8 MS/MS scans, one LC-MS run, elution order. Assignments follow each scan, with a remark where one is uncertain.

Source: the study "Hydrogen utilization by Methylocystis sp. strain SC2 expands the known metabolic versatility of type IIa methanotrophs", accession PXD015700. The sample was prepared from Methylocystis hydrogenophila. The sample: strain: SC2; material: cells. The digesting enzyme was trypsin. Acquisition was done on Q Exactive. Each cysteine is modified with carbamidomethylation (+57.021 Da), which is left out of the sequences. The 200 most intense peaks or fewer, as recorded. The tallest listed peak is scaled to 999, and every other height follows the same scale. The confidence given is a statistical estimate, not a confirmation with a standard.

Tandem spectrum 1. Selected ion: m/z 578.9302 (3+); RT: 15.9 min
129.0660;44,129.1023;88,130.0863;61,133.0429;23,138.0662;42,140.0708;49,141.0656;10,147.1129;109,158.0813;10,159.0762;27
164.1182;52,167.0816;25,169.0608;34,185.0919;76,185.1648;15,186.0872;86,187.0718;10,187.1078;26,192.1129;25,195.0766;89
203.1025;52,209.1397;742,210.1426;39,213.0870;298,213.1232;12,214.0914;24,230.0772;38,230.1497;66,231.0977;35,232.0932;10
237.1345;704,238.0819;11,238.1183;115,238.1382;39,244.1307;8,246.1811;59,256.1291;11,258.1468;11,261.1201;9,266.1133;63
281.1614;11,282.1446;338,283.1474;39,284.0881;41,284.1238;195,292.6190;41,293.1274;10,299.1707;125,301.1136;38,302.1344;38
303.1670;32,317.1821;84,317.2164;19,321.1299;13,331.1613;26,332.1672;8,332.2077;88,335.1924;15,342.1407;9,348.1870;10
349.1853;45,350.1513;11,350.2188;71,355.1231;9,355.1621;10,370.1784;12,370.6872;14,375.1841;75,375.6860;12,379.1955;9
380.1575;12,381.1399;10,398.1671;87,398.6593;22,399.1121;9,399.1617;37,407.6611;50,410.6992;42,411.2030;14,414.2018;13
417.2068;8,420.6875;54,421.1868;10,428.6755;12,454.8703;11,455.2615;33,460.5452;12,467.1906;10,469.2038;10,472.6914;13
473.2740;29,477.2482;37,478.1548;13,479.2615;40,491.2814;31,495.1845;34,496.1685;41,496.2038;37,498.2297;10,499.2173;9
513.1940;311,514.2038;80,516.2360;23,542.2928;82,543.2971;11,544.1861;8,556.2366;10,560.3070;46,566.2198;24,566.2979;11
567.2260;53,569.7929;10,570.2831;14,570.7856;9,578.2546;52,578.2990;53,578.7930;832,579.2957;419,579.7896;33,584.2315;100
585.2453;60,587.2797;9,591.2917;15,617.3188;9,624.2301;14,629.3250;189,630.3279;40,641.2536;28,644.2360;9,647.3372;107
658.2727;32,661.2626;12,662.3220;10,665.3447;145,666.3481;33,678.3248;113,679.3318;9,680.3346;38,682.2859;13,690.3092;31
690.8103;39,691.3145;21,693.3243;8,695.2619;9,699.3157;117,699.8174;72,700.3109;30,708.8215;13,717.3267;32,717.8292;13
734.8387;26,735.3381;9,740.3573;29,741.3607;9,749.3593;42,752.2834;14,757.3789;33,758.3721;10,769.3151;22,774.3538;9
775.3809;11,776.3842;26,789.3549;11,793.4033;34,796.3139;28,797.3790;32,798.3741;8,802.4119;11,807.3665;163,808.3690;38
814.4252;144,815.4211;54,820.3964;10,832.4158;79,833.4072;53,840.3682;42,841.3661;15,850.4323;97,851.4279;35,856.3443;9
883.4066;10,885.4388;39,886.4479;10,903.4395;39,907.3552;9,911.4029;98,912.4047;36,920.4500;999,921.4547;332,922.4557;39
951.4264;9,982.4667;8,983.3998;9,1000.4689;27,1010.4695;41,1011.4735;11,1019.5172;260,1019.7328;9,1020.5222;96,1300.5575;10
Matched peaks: nothing assigned
Leading candidate: unidentified

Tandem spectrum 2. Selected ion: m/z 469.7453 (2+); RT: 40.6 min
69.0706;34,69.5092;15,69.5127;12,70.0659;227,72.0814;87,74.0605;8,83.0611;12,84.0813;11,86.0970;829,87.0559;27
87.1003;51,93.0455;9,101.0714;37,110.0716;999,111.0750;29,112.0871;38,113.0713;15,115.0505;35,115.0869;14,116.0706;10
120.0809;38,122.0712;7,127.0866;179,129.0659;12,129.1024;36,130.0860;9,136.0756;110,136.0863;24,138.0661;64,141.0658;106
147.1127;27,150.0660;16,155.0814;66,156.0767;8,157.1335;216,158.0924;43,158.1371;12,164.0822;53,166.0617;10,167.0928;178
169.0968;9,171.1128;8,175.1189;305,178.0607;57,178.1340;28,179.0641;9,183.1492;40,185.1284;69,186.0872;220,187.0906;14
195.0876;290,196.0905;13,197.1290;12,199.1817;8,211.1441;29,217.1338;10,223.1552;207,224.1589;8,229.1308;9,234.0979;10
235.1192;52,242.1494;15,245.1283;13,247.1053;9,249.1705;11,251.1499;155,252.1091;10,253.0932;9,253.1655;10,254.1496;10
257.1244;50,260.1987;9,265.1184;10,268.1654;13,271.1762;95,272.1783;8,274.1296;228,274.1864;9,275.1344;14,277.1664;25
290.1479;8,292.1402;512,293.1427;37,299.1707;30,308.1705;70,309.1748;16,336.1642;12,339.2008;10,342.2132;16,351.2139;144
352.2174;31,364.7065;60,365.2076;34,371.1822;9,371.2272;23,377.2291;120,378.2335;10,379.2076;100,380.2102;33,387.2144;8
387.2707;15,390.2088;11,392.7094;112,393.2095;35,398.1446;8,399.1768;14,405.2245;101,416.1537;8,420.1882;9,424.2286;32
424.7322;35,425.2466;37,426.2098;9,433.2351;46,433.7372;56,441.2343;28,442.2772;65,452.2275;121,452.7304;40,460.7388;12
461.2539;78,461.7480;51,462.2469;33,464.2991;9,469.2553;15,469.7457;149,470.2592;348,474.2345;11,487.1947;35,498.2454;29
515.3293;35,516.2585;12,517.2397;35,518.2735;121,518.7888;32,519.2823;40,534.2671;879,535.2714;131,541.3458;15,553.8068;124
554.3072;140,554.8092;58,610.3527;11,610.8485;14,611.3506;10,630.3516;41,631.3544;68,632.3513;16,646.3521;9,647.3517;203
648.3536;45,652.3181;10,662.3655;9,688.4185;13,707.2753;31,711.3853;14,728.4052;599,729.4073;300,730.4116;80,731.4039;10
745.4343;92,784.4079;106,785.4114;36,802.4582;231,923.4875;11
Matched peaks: nothing assigned
Leading candidate: not identified

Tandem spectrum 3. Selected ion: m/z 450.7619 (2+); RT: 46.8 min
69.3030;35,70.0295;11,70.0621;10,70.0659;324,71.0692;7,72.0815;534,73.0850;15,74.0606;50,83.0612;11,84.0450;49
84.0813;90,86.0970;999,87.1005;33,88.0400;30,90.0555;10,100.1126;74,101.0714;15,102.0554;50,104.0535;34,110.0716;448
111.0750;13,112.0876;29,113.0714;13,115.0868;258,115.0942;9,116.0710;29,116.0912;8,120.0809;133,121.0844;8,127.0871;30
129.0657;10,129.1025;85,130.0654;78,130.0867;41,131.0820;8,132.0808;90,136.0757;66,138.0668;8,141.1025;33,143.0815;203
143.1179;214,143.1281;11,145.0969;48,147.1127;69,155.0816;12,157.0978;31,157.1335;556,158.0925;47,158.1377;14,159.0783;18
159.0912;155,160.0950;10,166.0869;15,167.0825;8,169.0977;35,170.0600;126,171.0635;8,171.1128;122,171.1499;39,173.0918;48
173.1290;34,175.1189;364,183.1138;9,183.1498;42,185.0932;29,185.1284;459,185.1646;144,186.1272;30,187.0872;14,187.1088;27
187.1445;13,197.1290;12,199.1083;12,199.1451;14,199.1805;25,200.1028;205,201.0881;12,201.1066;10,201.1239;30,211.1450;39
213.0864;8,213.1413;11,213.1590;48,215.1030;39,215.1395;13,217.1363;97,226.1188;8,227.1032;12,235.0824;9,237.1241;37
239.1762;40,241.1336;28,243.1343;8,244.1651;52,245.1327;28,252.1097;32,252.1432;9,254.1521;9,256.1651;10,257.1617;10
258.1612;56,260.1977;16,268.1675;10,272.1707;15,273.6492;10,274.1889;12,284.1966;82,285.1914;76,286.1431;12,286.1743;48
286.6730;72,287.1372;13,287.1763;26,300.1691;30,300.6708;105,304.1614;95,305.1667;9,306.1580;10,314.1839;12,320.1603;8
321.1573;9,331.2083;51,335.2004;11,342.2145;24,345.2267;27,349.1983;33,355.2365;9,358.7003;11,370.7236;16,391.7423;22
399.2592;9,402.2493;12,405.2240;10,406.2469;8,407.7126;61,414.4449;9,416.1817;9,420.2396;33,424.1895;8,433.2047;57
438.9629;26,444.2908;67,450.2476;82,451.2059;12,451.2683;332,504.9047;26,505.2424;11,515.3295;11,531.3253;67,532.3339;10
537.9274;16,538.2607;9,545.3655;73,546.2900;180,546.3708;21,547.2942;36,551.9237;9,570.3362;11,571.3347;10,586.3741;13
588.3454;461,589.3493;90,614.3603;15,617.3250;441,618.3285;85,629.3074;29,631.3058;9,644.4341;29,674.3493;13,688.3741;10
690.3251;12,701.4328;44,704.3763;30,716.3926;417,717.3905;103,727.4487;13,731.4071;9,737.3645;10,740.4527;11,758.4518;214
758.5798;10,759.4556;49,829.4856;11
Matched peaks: 86.0970: imm(L/I), 157.1335: a2, 72.0815: imm(V), 185.1284: b2, 617.3250: y5, 716.3926: y6, 175.1189: y1, 143.1179: int. VA-CO, 546.2900: y4, 185.1646: int. LV-CO, 171.1128: int. VA, 717.3905: y6 13C, 304.1614: y2, 618.3285: y5 13C, 284.1966: b3, 433.2047: y3, 102.0554: imm(E), 84.0450: imm(E-H2O), 213.1590: int. LV, 158.0925: y1-NH3, 547.2942: y4 13C, 87.1005: imm(L/I) 13C, 112.0876: imm(R-NH3), 73.0850: imm(V) 13C, 158.1377: a2 13C, 215.1395: int. LE-CO, 287.1372: y2-NH3, 358.7003: y6 2+, 273.6492: y4 2+, 416.1817: y3-NH3, 305.1667: y2 13C, 355.2365: b4, 243.1343: int. LE
Leading candidate: ALVALEER, 0.90
Explained intensity: 44%
Bonds covered: 6 of 7
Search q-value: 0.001
Source protein: Endonuclease/exonuclease/phosphatase family protein (EHO51_08010, A0A3G8M780)

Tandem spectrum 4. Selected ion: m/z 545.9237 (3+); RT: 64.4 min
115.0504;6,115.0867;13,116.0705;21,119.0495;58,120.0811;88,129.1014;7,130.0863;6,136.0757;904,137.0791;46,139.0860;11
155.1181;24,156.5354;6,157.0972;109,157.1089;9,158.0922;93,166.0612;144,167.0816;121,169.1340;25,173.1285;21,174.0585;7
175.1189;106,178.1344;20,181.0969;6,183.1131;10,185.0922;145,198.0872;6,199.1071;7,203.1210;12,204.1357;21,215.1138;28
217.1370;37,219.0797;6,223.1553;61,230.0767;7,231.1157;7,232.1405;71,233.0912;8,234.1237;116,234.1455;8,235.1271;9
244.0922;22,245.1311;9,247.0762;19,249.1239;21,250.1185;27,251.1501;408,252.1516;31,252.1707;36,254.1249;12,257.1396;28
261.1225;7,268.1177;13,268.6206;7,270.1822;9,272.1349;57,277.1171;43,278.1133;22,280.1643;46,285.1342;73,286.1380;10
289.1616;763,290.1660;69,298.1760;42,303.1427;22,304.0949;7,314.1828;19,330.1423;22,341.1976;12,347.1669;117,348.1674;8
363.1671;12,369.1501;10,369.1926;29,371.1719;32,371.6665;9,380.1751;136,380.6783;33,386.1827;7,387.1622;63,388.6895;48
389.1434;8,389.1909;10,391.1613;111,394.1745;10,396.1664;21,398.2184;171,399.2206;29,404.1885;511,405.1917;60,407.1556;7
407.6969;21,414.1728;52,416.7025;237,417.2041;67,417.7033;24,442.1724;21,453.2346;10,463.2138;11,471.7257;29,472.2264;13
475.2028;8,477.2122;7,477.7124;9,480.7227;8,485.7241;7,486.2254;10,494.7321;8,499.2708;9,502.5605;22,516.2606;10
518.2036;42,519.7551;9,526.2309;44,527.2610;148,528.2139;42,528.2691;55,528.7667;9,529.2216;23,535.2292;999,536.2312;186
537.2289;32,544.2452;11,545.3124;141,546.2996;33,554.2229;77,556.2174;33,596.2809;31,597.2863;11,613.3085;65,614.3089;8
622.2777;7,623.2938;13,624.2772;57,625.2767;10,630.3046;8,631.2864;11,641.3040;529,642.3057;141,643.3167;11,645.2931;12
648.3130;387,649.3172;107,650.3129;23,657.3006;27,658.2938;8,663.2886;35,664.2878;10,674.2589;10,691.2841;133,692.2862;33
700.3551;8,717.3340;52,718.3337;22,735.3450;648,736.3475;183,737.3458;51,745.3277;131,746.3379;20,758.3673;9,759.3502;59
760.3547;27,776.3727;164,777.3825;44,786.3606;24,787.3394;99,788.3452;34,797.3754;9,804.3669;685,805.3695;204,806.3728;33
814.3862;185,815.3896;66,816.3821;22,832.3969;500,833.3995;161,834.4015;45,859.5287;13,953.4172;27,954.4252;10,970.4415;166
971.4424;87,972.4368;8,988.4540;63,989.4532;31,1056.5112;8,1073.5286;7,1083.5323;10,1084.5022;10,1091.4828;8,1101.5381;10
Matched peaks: nothing assigned
Leading candidate: no peptide assigned

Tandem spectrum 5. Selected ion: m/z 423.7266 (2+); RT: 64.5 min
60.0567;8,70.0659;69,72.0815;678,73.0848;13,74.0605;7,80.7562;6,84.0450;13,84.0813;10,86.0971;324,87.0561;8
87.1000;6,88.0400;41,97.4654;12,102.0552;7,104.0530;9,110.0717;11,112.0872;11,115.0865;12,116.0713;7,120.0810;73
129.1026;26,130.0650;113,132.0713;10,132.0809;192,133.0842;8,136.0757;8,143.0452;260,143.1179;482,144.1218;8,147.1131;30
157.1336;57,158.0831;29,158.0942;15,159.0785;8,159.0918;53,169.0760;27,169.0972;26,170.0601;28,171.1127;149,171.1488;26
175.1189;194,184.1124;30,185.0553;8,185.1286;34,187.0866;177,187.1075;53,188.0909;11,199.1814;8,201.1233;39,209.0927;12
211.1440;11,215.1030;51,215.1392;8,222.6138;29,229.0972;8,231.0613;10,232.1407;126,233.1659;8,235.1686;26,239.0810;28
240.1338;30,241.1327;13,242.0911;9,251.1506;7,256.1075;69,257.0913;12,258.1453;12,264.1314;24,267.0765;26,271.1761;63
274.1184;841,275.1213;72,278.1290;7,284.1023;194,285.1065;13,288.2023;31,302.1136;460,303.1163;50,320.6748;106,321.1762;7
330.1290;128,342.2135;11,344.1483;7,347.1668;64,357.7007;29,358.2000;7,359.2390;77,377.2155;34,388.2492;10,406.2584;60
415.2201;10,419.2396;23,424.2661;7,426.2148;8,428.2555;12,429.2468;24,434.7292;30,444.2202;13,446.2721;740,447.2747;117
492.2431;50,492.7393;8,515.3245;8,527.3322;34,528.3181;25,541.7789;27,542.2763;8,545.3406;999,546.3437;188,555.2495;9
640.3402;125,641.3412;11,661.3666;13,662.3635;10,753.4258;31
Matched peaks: 545.3406: y5, 274.1184: a2, 446.2721: y4, 72.0815: imm(V), 302.1136: b2, 86.0971: imm(L/I), 175.1189: y1, 284.1023: b2-H2O, 546.3437: y5 13C, 447.2747: y4 13C, 359.2390: y3, 275.1213: a2 13C, 271.1761: y2-NH3, 157.1336: int. AL-CO, 159.0918: imm(W), 187.1075: int. VS, 303.1163: b2 13C, 88.0400: a1, 185.1286: int. AL, 527.3322: y5-H2O, 288.2023: y2, 240.1338: int. VSA-H2O, 357.7007: y6-NH3 2+, 169.0972: int. VS-H2O, 528.3181: y5-NH3, 429.2468: y4-NH3, 158.0942: y1-NH3, 285.1065: b2-H2O 13C, 73.0848: imm(V) 13C, 258.1453: int. VSA, 342.2135: y3-NH3, 112.0872: imm(R-NH3), 358.2000: y6-NH3 2+ 13C, 87.1000: imm(L/I) 13C
Leading candidate: DWVSALR, 0.90
Explained intensity: 63%
Bonds covered: 5 of 6
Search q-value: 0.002

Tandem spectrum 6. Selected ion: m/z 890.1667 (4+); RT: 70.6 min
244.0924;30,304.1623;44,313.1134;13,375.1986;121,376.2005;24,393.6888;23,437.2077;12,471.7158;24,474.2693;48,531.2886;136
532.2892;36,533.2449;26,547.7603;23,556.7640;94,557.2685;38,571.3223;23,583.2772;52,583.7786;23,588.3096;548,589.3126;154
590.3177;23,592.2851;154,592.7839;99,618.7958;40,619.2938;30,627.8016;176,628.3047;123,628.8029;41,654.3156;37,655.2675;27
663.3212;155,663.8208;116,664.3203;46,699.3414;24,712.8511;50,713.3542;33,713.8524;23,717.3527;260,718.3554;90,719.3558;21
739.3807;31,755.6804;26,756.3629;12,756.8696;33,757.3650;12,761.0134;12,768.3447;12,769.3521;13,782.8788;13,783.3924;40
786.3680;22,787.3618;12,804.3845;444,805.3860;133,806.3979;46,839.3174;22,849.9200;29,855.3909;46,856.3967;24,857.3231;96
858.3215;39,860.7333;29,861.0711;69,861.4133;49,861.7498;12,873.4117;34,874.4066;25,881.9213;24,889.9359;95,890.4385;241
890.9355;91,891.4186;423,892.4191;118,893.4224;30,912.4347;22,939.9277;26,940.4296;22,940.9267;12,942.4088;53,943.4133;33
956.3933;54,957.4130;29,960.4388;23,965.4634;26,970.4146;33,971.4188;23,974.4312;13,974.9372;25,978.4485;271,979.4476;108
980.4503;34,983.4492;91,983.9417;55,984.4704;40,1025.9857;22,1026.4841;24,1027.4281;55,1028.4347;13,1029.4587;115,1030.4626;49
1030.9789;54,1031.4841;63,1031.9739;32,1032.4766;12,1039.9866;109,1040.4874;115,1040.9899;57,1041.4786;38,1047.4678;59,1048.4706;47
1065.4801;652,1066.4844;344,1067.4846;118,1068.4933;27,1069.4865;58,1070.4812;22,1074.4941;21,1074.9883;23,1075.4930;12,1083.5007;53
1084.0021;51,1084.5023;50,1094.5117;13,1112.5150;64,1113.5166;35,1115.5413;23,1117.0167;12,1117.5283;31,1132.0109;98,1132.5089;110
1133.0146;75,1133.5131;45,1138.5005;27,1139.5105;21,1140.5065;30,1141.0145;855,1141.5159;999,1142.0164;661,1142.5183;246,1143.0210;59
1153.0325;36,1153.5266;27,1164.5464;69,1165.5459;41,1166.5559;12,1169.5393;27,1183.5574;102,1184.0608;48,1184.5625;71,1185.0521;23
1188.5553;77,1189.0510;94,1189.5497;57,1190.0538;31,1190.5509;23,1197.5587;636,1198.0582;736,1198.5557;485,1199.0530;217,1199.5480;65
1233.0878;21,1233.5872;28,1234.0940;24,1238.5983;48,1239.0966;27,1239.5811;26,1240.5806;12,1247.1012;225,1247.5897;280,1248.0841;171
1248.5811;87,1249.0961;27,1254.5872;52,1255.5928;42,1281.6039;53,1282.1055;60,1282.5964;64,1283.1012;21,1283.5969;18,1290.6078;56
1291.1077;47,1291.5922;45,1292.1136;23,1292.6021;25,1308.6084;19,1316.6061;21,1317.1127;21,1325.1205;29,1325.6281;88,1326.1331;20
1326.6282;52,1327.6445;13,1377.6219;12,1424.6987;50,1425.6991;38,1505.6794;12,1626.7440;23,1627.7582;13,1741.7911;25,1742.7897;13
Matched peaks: nothing assigned
Leading candidate: not identified

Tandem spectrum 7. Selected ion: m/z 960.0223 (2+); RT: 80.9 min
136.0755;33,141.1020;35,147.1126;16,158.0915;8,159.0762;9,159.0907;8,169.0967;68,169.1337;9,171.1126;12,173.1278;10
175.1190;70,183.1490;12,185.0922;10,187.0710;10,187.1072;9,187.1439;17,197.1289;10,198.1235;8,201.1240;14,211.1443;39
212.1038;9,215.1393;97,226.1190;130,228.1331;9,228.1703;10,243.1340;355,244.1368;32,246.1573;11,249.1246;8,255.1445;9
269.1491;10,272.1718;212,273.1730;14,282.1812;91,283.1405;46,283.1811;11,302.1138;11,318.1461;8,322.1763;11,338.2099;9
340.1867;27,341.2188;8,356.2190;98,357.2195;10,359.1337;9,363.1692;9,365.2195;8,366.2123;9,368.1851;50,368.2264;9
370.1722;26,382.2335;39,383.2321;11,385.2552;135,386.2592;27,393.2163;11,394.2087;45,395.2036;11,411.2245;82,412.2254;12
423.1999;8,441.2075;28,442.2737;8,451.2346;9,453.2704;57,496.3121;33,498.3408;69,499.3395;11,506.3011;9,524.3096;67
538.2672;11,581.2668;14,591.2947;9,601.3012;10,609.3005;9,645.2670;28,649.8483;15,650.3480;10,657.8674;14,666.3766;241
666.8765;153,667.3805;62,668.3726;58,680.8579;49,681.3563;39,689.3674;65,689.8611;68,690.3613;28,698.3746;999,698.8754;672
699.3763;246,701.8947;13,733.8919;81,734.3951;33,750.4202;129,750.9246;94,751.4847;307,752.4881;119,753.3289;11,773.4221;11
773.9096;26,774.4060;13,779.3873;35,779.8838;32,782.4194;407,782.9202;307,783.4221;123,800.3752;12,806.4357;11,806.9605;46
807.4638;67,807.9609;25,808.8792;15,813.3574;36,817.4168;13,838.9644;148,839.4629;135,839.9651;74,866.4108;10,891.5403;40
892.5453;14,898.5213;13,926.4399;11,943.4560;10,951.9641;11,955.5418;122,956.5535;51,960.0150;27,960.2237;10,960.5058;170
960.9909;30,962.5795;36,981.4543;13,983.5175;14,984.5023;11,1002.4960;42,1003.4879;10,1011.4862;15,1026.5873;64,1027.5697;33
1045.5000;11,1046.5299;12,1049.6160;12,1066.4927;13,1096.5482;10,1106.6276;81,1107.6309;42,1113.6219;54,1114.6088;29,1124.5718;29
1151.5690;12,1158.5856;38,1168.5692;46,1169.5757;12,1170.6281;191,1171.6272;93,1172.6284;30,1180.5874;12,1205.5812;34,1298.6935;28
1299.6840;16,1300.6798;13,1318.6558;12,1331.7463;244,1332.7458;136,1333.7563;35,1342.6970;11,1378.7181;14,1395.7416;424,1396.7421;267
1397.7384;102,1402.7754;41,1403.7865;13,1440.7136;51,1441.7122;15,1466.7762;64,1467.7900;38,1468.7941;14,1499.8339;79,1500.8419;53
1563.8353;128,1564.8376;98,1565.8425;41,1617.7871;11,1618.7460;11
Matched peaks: nothing assigned
Leading candidate: not identified

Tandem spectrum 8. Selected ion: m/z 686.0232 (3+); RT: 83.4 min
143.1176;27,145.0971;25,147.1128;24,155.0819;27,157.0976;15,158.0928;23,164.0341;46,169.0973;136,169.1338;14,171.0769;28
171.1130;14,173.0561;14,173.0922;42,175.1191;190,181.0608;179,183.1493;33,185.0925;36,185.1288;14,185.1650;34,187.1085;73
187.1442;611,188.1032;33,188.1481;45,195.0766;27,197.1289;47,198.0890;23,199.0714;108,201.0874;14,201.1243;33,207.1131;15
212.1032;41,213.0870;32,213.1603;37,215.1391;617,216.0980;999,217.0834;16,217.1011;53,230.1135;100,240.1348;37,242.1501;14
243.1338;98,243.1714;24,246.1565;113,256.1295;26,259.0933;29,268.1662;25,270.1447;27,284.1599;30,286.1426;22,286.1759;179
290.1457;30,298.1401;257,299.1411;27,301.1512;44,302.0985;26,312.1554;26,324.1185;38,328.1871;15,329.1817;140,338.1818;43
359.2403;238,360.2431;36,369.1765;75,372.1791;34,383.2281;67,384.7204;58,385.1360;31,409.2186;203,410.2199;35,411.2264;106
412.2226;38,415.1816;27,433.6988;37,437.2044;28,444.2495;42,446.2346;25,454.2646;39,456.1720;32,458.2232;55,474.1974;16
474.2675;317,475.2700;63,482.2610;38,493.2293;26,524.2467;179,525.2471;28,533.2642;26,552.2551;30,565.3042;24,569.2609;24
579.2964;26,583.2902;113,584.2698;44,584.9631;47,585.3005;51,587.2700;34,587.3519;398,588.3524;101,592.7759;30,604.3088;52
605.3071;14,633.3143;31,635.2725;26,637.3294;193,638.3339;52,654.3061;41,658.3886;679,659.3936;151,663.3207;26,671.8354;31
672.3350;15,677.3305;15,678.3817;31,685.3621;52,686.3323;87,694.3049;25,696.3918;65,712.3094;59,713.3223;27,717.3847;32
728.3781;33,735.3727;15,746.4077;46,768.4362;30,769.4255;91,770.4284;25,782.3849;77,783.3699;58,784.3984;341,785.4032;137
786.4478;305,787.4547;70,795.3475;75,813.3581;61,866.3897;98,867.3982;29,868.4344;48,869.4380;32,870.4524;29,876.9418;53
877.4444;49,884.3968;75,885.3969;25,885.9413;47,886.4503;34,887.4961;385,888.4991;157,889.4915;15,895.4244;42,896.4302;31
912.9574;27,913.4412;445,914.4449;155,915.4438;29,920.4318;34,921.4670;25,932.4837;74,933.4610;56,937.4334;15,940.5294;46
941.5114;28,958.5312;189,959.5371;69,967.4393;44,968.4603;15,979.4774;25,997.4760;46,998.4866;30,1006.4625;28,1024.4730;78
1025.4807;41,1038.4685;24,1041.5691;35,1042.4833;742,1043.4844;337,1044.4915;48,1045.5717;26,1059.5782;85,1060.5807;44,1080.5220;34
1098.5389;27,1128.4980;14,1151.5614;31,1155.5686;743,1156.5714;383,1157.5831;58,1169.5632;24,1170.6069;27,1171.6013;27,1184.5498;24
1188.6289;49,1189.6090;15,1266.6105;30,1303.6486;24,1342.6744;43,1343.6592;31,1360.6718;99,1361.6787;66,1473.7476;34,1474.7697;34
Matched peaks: nothing assigned
Leading candidate: none found